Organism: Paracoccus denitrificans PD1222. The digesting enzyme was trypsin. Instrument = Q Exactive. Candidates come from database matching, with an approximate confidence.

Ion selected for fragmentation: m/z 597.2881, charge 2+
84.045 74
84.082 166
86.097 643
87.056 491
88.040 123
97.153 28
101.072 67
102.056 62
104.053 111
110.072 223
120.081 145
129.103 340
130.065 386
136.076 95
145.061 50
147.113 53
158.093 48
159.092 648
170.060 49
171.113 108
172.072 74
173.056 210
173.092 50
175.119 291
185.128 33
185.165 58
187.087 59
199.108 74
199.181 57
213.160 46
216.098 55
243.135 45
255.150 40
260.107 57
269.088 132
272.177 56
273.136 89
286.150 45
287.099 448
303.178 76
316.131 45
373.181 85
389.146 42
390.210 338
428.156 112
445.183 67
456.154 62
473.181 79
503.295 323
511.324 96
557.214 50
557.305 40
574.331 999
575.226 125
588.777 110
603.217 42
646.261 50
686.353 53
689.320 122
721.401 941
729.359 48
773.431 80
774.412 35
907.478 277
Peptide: DGNWFALSQR (99%)
Modified residues: none; Formula: C53H76N16O16; Matched intensity: 69%; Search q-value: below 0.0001; Organism: Paracoccus denitrificans; Measured neutral mass: 1192.562 Da; Order not fixed by the main ion series: D1-G2
Interpreted peaks:
Q-NH3 immonium 84.045
L/I immonium 86.097
N immonium 87.056
a1 88.040
Q immonium 101.072
F immonium 120.081
a2 145.061
y1-NH3 158.093
W immonium 159.092
int GN 172.072
b2 173.056
y1 175.119
int AL 185.128
int SQ 216.098
b3-H2O 269.088
y2-NH3 286.150
b3 287.099
y2 303.178
y3-NH3 373.181
y3 390.210
a4 445.183
b4-NH3 456.154
b4 473.181
y4 503.295
y5-NH3 557.305
y5 574.331
precursor-NH3++ 588.777
b5-NH3 603.217
y6 721.401
y7 907.478